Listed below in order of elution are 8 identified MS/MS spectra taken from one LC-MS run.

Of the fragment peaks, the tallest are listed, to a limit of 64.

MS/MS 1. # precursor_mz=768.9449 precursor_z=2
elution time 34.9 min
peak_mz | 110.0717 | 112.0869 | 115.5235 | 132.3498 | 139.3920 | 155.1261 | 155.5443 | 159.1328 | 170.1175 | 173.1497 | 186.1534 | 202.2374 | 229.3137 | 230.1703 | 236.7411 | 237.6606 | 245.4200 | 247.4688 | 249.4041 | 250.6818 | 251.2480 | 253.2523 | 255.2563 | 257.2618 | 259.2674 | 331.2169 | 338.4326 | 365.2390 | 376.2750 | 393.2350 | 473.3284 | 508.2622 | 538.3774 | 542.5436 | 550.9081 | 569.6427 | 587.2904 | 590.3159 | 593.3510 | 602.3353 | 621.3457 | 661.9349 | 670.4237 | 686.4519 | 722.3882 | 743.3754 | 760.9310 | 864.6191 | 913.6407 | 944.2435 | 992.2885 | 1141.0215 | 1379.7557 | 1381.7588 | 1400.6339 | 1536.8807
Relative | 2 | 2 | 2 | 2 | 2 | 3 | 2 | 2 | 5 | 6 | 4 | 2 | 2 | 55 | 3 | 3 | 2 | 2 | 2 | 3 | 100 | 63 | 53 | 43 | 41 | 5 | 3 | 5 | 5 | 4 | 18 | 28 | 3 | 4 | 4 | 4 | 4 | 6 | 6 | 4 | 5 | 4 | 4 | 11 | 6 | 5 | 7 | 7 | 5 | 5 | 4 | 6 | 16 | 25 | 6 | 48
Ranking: {"[+229.1629]-YDITEGRPK[+229.1629]": "90%"}
Modified residues: a TMT 6/10/11-plex tag on the N-terminus and a TMT 6/10/11-plex tag on K9 | Error: +2.5 ppm | Neutral mass: 1535.875 Da
Labelled peaks: {"imm R-NH3": 112.0869, "cleaved tag": 230.1703, "a1": 365.2390, "y1": 376.2750, "b1": 393.2350, "y2": 473.3284, "b2": 508.2622, "a3": 593.3510, "b3": 621.3457, "y4": 686.4519, "b4": 722.3882, "p": 1536.8807}

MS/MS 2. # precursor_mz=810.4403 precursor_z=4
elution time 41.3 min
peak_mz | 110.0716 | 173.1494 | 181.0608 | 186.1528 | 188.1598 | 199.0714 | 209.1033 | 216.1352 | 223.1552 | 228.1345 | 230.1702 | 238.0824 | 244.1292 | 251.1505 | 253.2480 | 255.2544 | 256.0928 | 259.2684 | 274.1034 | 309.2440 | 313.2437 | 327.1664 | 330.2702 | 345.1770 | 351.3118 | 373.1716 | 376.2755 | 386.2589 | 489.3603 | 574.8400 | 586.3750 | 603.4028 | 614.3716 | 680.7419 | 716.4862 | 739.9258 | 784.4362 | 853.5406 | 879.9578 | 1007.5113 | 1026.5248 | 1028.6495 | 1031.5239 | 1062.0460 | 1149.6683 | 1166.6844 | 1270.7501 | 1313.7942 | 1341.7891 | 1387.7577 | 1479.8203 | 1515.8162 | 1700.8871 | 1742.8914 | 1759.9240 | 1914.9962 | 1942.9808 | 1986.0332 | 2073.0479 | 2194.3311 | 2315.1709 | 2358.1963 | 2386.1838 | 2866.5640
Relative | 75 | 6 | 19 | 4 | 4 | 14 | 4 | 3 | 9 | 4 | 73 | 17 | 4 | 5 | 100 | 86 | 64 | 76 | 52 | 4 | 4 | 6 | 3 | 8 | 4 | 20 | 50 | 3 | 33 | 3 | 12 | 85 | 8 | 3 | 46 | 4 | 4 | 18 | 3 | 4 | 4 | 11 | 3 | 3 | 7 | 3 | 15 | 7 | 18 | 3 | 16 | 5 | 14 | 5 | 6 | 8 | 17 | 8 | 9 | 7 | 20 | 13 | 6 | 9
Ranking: {"[+42.0106]-SSGVANNEEDK[+229.1629]K[+229.1629]PTDQGGAHINLK[+229.1629]": "90%"}
Modified residues: acetylation on the N-terminus, a TMT 6/10/11-plex tag on K11, a TMT 6/10/11-plex tag on K12 and a TMT 6/10/11-plex tag on K24 | Error: +3.8 ppm | Source protein: Small ubiquitin- modifier 1 (KIW84_054888, A0A9D5AKP3) | Neutral mass: 3237.732 Da
Labelled peaks: {"imm H": 110.0716, "b2-H2O": 199.0714, "internal-AH": 209.1033, "internal-HI-CO": 223.1552, "internal-IN": 228.1345, "cleaved tag": 230.1702, "internal-SGV": 244.1292, "internal-HI": 251.1505, "b3-H2O": 256.0928, "b3": 274.1034, "a4": 345.1770, "b4": 373.1716, "y1": 376.2755, "y2": 489.3603, "y3-NH3": 586.3750, "y3": 603.4028, "y4": 716.4862, "y5": 853.5406, "y9-NH3": 1149.6683, "y9": 1166.6844, "y12": 1479.8203, "b12-NH3": 1742.8914, "b12": 1759.9240, "b15": 2073.0479, "y14": 2194.3311, "b18": 2315.1709, "a19": 2358.1963, "b19": 2386.1838, "y20": 2866.5640}

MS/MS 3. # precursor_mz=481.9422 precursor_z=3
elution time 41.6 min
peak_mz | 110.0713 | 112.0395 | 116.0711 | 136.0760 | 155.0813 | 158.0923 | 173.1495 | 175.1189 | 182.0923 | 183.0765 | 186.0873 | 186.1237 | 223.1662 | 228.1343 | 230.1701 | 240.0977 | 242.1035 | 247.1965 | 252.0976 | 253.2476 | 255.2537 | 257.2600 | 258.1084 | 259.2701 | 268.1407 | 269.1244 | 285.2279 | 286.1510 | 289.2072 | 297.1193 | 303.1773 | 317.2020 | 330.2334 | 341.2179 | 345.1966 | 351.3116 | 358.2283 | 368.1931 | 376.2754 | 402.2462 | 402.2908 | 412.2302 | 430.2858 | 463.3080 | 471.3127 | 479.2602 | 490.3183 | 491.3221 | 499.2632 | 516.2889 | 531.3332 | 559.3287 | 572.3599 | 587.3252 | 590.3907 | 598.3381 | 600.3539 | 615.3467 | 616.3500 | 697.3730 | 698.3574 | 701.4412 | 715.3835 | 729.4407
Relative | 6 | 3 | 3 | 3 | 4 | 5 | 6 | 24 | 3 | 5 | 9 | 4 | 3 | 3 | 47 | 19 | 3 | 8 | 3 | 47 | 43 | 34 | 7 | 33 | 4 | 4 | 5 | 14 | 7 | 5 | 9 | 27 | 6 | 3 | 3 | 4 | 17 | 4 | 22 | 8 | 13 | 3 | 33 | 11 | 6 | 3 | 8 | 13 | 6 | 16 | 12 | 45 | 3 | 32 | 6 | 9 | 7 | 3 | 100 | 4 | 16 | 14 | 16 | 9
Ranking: {"[+229.1629]-SLEGLQANVQR": "99%"}
Modified residues: a TMT 6/10/11-plex tag on the N-terminus | Error: +0.2 ppm | Neutral mass: 1442.805 Da
Labelled peaks: {"y1-NH3": 158.0923, "y1": 175.1189, "internal-AN": 186.0873, "internal-VQ": 228.1343, "cleaved tag": 230.1701, "y2-NH3": 286.1510, "a1": 289.2072, "y2": 303.1773, "b1": 317.2020, "y3": 402.2462, "a2": 402.2908, "b2": 430.2858, "y4-NH3": 499.2632, "y4": 516.2889, "a3": 531.3332, "b3": 559.3287, "y5": 587.3252, "b4-H2O": 598.3381, "b4": 616.3500, "y6-NH3": 698.3574, "a5": 701.4412, "y6": 715.3835, "b5": 729.4407}

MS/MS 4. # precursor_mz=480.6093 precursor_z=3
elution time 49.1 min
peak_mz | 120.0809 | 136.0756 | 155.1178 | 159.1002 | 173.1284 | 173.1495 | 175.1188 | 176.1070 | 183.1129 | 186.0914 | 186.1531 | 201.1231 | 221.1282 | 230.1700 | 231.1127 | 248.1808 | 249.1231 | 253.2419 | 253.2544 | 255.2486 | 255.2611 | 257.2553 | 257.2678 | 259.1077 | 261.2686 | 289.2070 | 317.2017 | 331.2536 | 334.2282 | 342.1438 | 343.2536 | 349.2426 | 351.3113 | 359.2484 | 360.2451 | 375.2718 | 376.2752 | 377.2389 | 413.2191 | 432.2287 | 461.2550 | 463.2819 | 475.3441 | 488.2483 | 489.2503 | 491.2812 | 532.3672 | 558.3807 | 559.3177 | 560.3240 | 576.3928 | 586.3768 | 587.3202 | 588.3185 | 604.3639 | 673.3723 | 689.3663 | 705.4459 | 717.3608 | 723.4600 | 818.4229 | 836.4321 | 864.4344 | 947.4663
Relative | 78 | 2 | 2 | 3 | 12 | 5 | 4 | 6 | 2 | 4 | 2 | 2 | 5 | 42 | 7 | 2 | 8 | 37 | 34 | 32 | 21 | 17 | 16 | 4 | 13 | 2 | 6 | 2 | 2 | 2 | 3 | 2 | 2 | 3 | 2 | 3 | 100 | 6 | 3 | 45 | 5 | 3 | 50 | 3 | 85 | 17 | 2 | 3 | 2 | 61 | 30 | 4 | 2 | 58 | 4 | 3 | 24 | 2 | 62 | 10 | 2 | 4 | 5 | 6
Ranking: {"[+229.1629]-SDGVEFTVK[+229.1629]": "99%"}
Modified residues: a TMT 6/10/11-plex tag on the N-terminus and a TMT 6/10/11-plex tag on K9 | Error: -0.9 ppm | Source protein: peptidylprolyl isomerase (KIW84_046116, A0A9D4XQM5) | Neutral mass: 1438.806 Da
Labelled peaks: {"imm F": 120.0809, "internal-TV-CO": 173.1284, "internal-TV-H2O": 183.1129, "internal-TV": 201.1231, "internal-FT-CO": 221.1282, "cleaved tag": 230.1700, "internal-FT-H2O": 231.1127, "internal-FT": 249.1231, "a1": 289.2070, "b1": 317.2017, "y1-NH3": 359.2484, "y1": 376.2752, "b2": 432.2287, "a3": 461.2550, "y2": 475.3441, "b3": 489.2503, "y3-H2O": 558.3807, "a4": 560.3240, "y3": 576.3928, "b4": 588.3185, "a5": 689.3663, "y4-H2O": 705.4459, "b5": 717.3608, "y4": 723.4600, "a6": 836.4321, "b6": 864.4344, "b7-H2O": 947.4663}

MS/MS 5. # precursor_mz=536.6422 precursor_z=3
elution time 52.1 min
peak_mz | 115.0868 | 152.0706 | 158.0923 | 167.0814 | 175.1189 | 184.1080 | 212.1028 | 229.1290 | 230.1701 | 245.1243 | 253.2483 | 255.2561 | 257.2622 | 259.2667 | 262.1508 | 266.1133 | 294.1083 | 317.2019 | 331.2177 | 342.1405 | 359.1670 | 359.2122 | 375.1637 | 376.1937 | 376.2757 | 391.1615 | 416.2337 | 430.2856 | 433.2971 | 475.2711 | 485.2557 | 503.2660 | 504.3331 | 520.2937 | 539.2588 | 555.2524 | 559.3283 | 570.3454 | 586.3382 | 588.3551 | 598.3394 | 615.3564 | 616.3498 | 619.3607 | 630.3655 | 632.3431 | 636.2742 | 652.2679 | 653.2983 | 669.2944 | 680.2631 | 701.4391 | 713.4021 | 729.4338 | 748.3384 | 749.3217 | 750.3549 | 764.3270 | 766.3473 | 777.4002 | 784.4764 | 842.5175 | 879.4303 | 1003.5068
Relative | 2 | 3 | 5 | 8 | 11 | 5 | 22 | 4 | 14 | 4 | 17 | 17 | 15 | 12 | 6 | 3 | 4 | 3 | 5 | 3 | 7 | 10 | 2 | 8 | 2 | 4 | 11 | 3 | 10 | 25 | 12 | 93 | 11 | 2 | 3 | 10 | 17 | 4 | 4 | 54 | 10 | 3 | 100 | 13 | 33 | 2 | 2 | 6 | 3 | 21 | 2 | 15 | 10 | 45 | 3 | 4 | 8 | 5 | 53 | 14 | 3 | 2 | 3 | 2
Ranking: {"[+229.1629]-SLEAM[+15.9949]VIDAGK[+229.1629]": "90%"}
Modified residues: a TMT 6/10/11-plex tag on the N-terminus, oxidation on M5 and a TMT 6/10/11-plex tag on K11 | Error: +2.6 ppm | Neutral mass: 1606.905 Da
Labelled peaks: {"cleaved tag": 230.1701, "b1": 317.2019, "y1": 376.2757, "b2": 430.2856, "y2": 433.2971, "y3": 504.3331, "b3": 559.3283, "y4": 619.3607, "b4": 630.3655, "b5-CH4SO": 713.4021, "b5": 777.4002}

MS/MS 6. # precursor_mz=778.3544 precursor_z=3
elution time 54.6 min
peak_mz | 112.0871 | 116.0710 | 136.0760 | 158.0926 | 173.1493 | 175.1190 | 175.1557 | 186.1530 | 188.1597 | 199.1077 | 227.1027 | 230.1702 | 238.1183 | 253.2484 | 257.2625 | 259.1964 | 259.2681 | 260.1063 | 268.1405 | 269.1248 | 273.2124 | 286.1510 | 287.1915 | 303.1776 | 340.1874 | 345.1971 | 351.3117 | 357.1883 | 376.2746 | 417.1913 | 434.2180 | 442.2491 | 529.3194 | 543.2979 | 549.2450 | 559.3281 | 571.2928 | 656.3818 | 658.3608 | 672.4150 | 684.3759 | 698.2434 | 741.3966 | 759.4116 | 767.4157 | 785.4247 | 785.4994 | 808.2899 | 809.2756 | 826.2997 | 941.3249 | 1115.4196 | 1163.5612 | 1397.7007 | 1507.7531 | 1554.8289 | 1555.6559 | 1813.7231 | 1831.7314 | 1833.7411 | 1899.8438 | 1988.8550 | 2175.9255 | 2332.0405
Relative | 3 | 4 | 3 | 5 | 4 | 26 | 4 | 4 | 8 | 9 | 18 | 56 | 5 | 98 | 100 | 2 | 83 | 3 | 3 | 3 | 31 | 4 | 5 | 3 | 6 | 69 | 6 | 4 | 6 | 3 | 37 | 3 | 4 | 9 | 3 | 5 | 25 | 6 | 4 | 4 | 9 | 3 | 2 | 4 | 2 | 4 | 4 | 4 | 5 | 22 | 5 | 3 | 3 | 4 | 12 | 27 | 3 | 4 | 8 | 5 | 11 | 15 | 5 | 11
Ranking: {"[+229.1629]-DPELTTC[+45.9877]K[+229.1629]DQC[+45.9877]DMQR": "90%"}
Source protein: p54 protein (p54, O49927) | Neutral mass: 2332.041 Da
Labelled peaks: {"imm R-NH3": 112.0871, "y1-NH3": 158.0926, "y1": 175.1190, "cleaved tag": 230.1702, "y2-NH3": 286.1510, "y2": 303.1776, "internal-PEL": 340.1874, "b1": 345.1971, "y3-NH3": 417.1913, "y3": 434.2180, "b2": 442.2491, "a3": 543.2979, "y4": 549.2450, "b3": 571.2928, "a4": 656.3818, "b4": 684.3759, "y5": 698.2434, "b5-H2O": 767.4157, "b5": 785.4247, "y6-H2O": 808.2899, "y6-NH3": 809.2756, "y6": 826.2997, "y7": 941.3249, "b9": 1507.7531, "b12": 1899.8438, "y14": 1988.8550}

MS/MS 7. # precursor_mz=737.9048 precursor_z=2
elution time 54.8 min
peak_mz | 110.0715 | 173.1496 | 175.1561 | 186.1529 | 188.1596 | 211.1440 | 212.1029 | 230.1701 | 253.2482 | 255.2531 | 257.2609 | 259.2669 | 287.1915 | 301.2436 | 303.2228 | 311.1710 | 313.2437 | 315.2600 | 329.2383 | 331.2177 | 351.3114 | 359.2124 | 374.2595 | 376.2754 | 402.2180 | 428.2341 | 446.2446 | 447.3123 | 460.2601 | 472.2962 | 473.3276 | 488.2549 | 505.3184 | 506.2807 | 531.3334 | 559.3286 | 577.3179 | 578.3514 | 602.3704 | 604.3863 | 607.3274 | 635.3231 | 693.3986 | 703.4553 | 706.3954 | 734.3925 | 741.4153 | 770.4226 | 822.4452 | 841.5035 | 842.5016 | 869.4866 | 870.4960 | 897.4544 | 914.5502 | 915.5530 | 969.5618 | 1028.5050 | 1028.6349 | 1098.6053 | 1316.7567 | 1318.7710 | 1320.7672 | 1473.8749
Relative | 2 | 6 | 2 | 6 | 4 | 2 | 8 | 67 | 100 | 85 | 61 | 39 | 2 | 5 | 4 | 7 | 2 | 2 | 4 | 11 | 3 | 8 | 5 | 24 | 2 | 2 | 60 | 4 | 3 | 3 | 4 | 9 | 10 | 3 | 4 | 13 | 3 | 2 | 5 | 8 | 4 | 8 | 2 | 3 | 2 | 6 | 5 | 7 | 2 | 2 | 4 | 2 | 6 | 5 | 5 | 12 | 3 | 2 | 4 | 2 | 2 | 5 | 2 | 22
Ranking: {"[+229.1629]-EEFVYMAK[+229.1629]": "90%"}
Modified residues: a TMT 6/10/11-plex tag on the N-terminus and a TMT 6/10/11-plex tag on K8 | Error: +0.5 ppm | Neutral mass: 1473.795 Da
Labelled peaks: {"cleaved tag": 230.1701, "a1": 331.2177, "b1": 359.2124, "y1": 376.2754, "y2": 447.3123, "a2": 460.2601, "b2": 488.2549, "y3": 578.3514, "a3": 607.3274, "b3": 635.3231, "a4": 706.3954, "b4": 734.3925, "y4": 741.4153, "b5": 897.4544}

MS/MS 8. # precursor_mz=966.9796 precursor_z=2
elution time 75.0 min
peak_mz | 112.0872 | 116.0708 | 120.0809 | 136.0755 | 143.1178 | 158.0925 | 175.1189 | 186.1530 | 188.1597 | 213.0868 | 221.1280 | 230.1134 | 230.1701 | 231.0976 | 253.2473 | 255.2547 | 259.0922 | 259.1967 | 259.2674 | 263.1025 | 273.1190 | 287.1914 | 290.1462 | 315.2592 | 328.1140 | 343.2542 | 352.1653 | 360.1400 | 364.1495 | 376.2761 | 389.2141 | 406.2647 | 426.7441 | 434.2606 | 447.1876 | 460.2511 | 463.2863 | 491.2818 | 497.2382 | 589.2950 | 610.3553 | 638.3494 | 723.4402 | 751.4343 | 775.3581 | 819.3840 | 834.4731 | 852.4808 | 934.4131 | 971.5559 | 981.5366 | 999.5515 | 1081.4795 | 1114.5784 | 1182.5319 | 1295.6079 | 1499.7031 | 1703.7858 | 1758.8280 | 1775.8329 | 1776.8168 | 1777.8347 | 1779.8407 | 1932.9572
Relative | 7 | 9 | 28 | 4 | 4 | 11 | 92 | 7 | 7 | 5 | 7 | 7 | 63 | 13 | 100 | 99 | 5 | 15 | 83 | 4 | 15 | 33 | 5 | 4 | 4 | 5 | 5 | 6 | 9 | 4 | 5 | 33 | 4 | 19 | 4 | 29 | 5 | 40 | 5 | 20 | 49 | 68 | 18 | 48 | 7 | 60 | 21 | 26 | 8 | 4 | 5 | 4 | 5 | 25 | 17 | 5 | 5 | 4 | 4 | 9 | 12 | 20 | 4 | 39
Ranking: {"[+229.1629]-GFGFITFDTEEAVDR": "99%"}
Modified residues: a TMT 6/10/11-plex tag on the N-terminus | Error: -1.1 ppm | Source protein: RRM domain-containing protein (KIW84_063745, A0A9D4WCF7) | Neutral mass: 1931.945 Da
Labelled peaks: {"imm R-NH3": 112.0872, "imm F": 120.0809, "y1-NH3": 158.0925, "y1": 175.1189, "internal-TE-H2O": 213.0868, "cleaved tag": 230.1701, "internal-TE": 231.0976, "internal-EE": 259.0922, "a1": 259.1967, "internal-FD": 263.1025, "y2-NH3": 273.1190, "b1": 287.1914, "y2": 290.1462, "internal-FGF": 352.1653, "internal-TEE": 360.1400, "internal-TFD": 364.1495, "y3": 389.2141, "a2": 406.2647, "b2": 434.2606, "y4": 460.2511, "a3": 463.2863, "b3": 491.2818, "y5": 589.2950, "a4": 610.3553, "b4": 638.3494, "a5": 723.4402, "b5": 751.4343, "y7": 819.3840, "b6-H2O": 834.4731, "b6": 852.4808, "y8": 934.4131, "a7": 971.5559, "b7-H2O": 981.5366, "b7": 999.5515, "y9": 1081.4795, "b8": 1114.5784, "y10": 1182.5319, "y11": 1295.6079, "y13": 1499.7031, "b14": 1758.8280, "p": 1932.9572}

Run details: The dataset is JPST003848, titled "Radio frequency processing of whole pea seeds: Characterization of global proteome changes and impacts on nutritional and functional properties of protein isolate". Organism of origin: Lathyrus oleraceus subsp. oleraceus. The sample: material: seed protein isolate. The proteins had been digested by trypsin. Instrument | Q Exactive.